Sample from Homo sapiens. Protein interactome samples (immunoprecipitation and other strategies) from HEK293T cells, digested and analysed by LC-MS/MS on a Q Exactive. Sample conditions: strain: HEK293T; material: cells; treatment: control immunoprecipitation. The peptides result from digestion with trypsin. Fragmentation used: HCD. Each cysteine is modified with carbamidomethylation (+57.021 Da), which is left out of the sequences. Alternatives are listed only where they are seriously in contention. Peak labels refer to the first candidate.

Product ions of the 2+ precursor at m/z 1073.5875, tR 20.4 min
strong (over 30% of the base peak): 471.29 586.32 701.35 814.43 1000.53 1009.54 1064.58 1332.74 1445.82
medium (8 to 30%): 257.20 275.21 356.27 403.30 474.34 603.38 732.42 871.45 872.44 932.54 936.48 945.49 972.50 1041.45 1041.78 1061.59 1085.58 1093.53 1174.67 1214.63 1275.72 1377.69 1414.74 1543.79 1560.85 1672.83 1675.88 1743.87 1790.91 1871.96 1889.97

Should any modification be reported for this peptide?
The answer is no.

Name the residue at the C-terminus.
The residue is lysine (K).

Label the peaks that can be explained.
ion	m/z
p-H2O²⁺	1064.58
b_18²⁺	1000.53
y_18²⁺	1009.54
b_6	701.35
b_5	586.32
b_4	471.29
b_7	814.43
y_12	1332.74
y_13	1445.82
b_17²⁺	936.48
y_17²⁺	945.49
y_2	275.21
y_14	1560.85
b_2	257.20
y_4	474.34
y_15	1675.88
y_8	932.54
y_9	1061.59
b_11	1214.63
y_5	603.38
b_3	356.27
b_10	1085.58
y_3	403.30
b_14	1543.79
b_9	972.50
y_10	1174.67
b_16	1743.87
b_16²⁺	872.44
b_15	1672.83
y_16	1790.91
b_8	871.45
b_17	1871.96
y_6	732.42
b_13	1414.74
y_11	1275.72
y_17	1889.97

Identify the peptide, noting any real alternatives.
KKVDDDLGTIESLEEAKKK
Certainty: 99%